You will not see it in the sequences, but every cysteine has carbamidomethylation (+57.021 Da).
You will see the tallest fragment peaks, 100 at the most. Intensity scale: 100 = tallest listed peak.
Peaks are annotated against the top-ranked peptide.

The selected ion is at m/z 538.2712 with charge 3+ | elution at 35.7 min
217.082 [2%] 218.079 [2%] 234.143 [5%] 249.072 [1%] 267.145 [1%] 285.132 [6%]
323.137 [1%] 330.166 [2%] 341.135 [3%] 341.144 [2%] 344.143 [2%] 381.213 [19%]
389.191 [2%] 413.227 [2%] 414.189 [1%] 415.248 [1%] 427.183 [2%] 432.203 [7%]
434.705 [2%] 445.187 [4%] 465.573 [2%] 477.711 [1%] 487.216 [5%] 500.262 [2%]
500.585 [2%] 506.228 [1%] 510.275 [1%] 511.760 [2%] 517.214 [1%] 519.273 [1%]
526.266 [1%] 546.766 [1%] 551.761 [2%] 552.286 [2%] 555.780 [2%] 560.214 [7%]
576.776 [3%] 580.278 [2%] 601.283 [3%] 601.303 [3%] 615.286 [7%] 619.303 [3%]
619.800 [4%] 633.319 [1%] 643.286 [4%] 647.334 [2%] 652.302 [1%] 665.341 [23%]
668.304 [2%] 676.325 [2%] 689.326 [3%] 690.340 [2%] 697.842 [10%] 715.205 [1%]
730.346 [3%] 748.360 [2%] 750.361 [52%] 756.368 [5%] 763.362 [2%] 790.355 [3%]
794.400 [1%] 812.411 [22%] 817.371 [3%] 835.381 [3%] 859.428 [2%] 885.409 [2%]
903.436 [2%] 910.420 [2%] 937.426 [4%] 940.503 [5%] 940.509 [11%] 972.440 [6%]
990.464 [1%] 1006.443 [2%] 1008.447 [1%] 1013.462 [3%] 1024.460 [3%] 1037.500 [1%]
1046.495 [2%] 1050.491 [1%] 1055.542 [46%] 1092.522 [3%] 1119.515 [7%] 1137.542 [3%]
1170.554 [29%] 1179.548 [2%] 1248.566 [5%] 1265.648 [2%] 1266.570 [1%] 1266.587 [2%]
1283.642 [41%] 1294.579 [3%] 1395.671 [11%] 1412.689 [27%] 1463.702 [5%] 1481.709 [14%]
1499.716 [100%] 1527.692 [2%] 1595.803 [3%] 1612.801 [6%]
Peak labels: {"234.143": "y2 +SK", "381.213": "y3 +F", "665.341": "y5 +HF", "812.411": "y6 +F", "940.503": "y7 +K", "1055.542": "y8 +D", "1170.554": "y9 +D", "1283.642": "y10 +I", "1412.689": "y11 +E", "1499.716": "y12 +S", "750.361": "y12(2+)", "330.166": "b3 +ISE", "690.340": "b11(2+)", "510.275": "y4-H2O", "647.334": "y5-H2O", "794.400": "y6-H2O", "576.776": "y9-H2O(2+)", "633.319": "y10-H2O(2+)", "1395.671": "y11-NH3", "697.842": "y11-H2O(2+)", "1481.709": "y12-H2O", "1612.801": "p", "217.082": "int SE", "344.143": "int IDD", "413.227": "int KFH", "432.203": "int FHF", "506.228": "int DDKF"}
Candidate peptides:
* ISEIDDKFHFFSK	99%
Modifications: none
Formula: C76H109N17O22
Calculated monoisotopic mass: 1611.7933 Da
Mass error: -1.0 ppm
Matched intensity: 69%
Bonds covered: 10 of 12
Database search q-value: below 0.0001
From protein: Ribosomal RNA large subunit methyltransferase E (rlmE, Q9A7V4)
Residues: 58-70
Measured neutral mass: 1611.792 Da

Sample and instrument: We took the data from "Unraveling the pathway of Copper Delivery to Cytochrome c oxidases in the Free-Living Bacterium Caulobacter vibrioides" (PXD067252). Taxon: Caulobacter vibrioides NA1000. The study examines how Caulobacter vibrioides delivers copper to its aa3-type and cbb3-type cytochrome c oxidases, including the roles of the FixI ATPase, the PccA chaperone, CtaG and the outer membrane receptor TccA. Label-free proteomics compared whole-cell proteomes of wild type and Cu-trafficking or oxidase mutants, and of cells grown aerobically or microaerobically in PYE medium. Sample conditions: strain: NA1000; material: whole cells. The protein sample was treated with trypsin for digestion. What were the spectra measured on? timsTOF Pro.